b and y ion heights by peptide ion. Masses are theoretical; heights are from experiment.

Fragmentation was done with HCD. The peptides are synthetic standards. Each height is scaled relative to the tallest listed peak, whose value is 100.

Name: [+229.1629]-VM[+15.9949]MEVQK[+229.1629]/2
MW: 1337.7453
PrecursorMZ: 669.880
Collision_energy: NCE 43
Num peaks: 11
329.2386 100 b1
376.2757 76 y1
476.2740 7 b2
504.3343 39 y2
603.4027 25 y3
607.3145 4 b3
732.4453 12 y4
736.3571 9 b4
835.4255 2 b5
863.4858 13 y5
963.4841 3 b6

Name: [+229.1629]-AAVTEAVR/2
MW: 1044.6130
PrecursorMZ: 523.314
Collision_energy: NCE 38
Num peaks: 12
175.1190 100 y1
301.2073 13 b1
345.2245 32 y3
372.2444 18 b2
471.3128 19 b3
572.3605 16 b4
575.3148 5 y5
674.3832 8 y6
701.4031 52 b5
745.4203 18 y7
772.4402 45 b6
871.5087 11 b7

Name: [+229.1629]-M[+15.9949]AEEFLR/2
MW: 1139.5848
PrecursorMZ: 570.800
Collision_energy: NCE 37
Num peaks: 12
175.1190 100 y1
288.2030 8 y2
377.2056 4 b1
435.2714 37 y3
448.2427 3 b2
564.3140 32 y4
577.2853 9 b3
693.3566 15 y5
706.3279 28 b4
764.3937 74 y6
853.3963 18 b5
966.4804 5 b6

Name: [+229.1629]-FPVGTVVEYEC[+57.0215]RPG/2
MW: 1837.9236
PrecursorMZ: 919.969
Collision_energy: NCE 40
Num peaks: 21
173.0921 30 y2
329.1932 10 y3
377.2386 100 b1
474.2914 13 b2
489.2238 56 y4
573.3598 12 b3
618.2664 6 y5
630.3813 10 b4
731.4290 20 b5
781.3298 29 y6
830.4974 18 b6
910.3723 7 y7
929.5658 7 b7
1009.4407 11 y8
1058.6084 9 b8
1108.5092 6 y9
1209.5569 4 y10
1221.6716 1 b9
1266.5784 14 y11
1365.6467 6 y12
1462.6995 34 y13

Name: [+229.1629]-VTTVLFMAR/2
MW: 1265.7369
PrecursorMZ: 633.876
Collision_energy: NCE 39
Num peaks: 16
175.1190 100 y1
246.1561 9 y2
329.2386 55 b1
377.1966 9 y3
430.2863 18 b2
524.2650 9 y4
531.3340 32 b3
630.4024 73 b4
637.3490 14 y5
736.4174 9 y6
743.4865 91 b5
837.4651 18 y7
890.5549 45 b6
938.5128 55 y8
1021.5953 9 b7
1092.6324 9 b8

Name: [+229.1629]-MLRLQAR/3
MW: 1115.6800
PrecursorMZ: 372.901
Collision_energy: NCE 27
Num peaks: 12
175.1190 83 y1
244.1530 21 y4++
246.1561 45 y2
315.7016 83 b3++
322.2036 9 y5++
361.2107 79 b1
374.2146 100 y3
378.7456 30 y6++
436.2729 83 b5++
471.7914 72 b6++
474.2948 55 b2
487.2987 85 y4

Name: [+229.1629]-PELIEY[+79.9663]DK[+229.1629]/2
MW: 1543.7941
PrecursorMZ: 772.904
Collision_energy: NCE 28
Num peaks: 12
376.2757 100 y1
456.2656 34 b2
491.3027 5 y2
569.3496 36 b3
682.4337 23 b4
734.3323 17 y3
811.4763 14 b5
863.3749 16 y4
976.4590 24 y5
1054.5060 6 b6
1089.5431 21 y6
1169.5328 58 b7

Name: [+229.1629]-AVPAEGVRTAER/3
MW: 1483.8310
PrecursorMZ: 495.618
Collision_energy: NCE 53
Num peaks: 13
175.1190 59 y1
301.2073 100 b1
304.1616 4 y2
375.1987 7 y3
394.7223 5 y7++
400.2757 88 b2
476.2463 10 y4
497.3285 2 b3
543.2885 2 y10++
568.3656 8 b4
632.3475 3 y5
697.4082 2 b5
754.4297 2 b6

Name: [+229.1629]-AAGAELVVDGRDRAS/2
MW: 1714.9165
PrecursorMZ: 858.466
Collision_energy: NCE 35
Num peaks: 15
301.2073 49 b1
333.1881 79 y3
372.2444 26 b2
429.2659 14 b3
448.2150 20 y4
500.3030 21 b4
629.3456 41 b5
661.3376 100 y6
692.3751 18 b12++
742.4297 54 b6
770.4257 45 b13++
805.9442 22 b14++
940.5665 17 b8
1055.5934 98 b9
1383.7429 19 b12

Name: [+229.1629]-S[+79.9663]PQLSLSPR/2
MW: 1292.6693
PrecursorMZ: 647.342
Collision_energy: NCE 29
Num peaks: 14
175.1190 8 y1
272.1717 17 y2
359.2037 12 y3
397.1686 100 b1
472.2878 6 y4
559.3198 17 y5
622.2799 7 b3
672.4039 9 y6
735.3640 10 b4
800.4625 2 y7
822.3960 2 b5
897.5153 85 y8
935.4800 2 b6
1022.5121 4 b7

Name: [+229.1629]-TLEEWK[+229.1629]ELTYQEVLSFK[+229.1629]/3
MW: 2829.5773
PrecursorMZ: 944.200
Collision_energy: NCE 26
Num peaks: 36
331.2179 14 b1
376.2757 38 y1
444.3019 9 b2
523.3442 31 y2
573.3445 16 b3
610.3762 71 y3
623.3658 21 b6++
687.8871 48 b7++
702.3871 19 b4
723.4603 67 y4
744.4291 47 b8++
794.9530 57 b9++
822.5287 36 y5
876.4846 31 b10++
888.4664 7 b5
940.5139 50 b11++
951.5712 33 y6
972.0663 10 y12++
1005.0352 100 b12++
1054.5695 78 b13++
1065.1060 22 y13++
1079.6299 26 y7
1111.1115 50 b14++
1129.6273 14 y14++
1154.6274 22 b15++
1194.1486 14 y15++
1228.1617 3 b16++
1242.6931 28 y8
1245.7244 3 b6
1250.6907 12 y16++
1343.7408 21 y9
1374.7670 5 b7
1456.8250 9 y10
1487.8510 3 b8
1585.8674 5 y11
1588.8987 3 b9

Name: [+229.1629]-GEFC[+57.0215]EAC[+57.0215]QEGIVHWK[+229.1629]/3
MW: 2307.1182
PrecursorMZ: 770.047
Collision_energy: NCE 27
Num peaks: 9
350.2106 86 y3++
376.2757 57 y1
399.7448 29 y4++
484.7976 29 y6++
562.3550 100 y2
699.4139 71 y3
798.4824 29 y4
852.3759 14 b5
923.4130 14 b6

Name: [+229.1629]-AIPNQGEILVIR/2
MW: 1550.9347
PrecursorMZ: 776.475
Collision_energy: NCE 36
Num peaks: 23
175.1190 18 y1
288.2030 3 y2
301.2073 77 b1
387.2714 2 y3
414.2914 62 b2
500.3555 3 y4
569.8326 3 y10++
613.4396 11 y5
625.3871 4 b4
626.3746 2 y11++
742.4822 1 y6
753.4457 4 b5
799.5036 8 y7
810.4671 2 b6
927.5622 4 y8
939.5097 16 b7
1041.6051 6 y9
1052.5938 8 b8
1138.6578 100 y10
1165.6779 6 b9
1251.7419 13 y11
1264.7462 4 b10
1377.8303 4 b11

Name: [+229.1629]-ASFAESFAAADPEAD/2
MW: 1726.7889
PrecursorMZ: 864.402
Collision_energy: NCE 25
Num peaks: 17
134.0448 2 y1
205.0819 3 y2
301.2073 4 b1
431.1772 100 y4
535.3077 2 b3
546.2042 25 y5
606.3448 4 b4
617.2413 3 y6
688.2784 5 y7
735.3875 9 b5
759.3156 4 y8
822.4195 12 b6
969.4879 12 b7
1040.5250 26 b8
1111.5621 24 b9
1182.5992 35 b10
1297.6262 93 b11